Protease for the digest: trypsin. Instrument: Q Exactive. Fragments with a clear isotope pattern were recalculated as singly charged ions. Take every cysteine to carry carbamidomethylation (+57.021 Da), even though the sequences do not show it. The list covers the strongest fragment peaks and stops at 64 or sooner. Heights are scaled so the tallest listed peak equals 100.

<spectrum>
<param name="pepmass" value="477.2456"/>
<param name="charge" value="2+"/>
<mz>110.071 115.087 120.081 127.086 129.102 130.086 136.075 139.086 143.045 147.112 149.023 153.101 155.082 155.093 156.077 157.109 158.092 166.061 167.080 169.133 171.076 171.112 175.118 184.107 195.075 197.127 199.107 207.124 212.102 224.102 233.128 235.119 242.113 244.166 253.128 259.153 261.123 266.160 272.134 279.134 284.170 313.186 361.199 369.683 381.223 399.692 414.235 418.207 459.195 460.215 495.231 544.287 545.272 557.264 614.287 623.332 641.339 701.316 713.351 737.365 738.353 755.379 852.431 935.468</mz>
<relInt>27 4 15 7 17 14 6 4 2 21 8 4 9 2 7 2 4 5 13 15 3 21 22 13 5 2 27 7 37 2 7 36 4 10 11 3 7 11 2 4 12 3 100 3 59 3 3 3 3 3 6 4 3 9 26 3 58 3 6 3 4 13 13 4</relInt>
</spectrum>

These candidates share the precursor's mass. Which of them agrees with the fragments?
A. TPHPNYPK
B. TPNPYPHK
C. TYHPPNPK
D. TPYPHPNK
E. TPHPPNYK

Answer: B
For the b and y ions, the match counts are 5 for A, 8 for B, 3 for C, 4 for D and 4 for E.

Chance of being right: 99%
Peaks accounted for: 147.112: y1, 284.170: y2, 381.223: y3, 544.287: y4, 641.339: y5, 755.379: y6, 852.431: y7, 199.107: b2, 129.102: y1-H2O, 130.086: y1-NH3, 266.160: y2-H2O, 738.353: y6-NH3, 369.683: y6-NH3++, 418.207: y7-NH3++, 171.112: a2, 495.231: int(PYPH), 110.071: imm. H, 136.075: imm. Y